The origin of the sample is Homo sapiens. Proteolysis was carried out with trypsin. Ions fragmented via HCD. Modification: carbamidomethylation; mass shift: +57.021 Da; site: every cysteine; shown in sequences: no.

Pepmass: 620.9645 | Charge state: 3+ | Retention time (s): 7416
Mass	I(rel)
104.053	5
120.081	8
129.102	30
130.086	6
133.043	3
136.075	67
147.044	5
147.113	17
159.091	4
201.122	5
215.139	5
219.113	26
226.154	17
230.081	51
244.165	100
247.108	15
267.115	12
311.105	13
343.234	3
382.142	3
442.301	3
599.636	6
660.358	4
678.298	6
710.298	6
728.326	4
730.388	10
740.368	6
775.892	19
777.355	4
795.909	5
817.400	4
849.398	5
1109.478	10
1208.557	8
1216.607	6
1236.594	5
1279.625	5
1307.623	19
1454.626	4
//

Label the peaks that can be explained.
147.113 y1 | 244.165 y2 | 343.234 y3 | 442.301 y4 | 660.358 y11^2 | 740.368 y12^2 | 775.892 y13^2 | 311.105 b2 | 382.142 b3 | 710.298 b11^2 | 129.102 y1-H2O | 130.086 y1-NH3 | 226.154 y2-H2O | 247.108 b2-CH4SO | 104.053 imm(M) | 133.043 imm(C(cam)) | 136.075 imm(Y)

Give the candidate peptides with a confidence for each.
YM[Oxidation]ACCLLYRGDVVPK
Reliability: firm